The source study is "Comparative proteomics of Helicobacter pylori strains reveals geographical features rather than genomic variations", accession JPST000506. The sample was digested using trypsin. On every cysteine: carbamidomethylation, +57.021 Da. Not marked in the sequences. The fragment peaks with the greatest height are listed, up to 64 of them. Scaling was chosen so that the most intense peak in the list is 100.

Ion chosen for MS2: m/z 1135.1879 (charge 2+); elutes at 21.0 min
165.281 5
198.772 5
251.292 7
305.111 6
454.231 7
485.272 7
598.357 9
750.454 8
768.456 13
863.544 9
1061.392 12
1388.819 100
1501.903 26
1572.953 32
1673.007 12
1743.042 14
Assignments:
mz,ion
1388.819,y12
1501.903,y13 +I
1572.953,y14 +A
1743.042,y16 +AV
598.357,b7
768.456,b9 +VA
750.454,b9-H2O
Candidate: ATALGLAVAIPTLIAYNSLLRK - low, 60%